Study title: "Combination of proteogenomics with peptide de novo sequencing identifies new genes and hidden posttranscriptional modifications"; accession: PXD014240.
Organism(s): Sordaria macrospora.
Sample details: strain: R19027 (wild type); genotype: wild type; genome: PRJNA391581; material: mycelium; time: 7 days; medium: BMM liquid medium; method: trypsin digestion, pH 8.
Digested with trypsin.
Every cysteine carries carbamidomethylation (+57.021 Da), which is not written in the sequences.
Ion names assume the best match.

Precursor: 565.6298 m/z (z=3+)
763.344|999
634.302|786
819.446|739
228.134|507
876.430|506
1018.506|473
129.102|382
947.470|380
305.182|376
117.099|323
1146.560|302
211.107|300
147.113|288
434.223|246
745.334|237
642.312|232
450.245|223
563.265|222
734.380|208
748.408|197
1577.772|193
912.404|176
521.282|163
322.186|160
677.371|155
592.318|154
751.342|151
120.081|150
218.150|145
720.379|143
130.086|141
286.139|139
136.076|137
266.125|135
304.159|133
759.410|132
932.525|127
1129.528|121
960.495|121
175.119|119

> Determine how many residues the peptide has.
It contains 16 residues.

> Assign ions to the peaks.
147.113 is y(1), 218.150 is y(2), 305.182 is y(3), 434.223 is y(4), 563.265 is y(5), 634.302 is y(6), 763.344 is y(7), 876.430 is y(8), 947.470 is y(9), 1018.506 is y(10), 1146.560 is y(11), 642.312 is y(12)^2, 734.380 is y(14)^2, 228.134 is b(2), 677.371 is b(6), 748.408 is b(7), 819.446 is b(8), 932.525 is b(9), 129.102 is y(1)-H2O, 130.086 is y(1)-NH3, 745.334 is y(7)-H2O, 1129.528 is y(11)-NH3, 211.107 is b(2)-NH3, 266.125 is HQ internal, 322.186 is LAH internal, 450.245 is QLAH internal

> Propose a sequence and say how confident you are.
  VQLAHQAAIEAEESAK: confident

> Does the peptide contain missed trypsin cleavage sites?
Missed cleavages: none.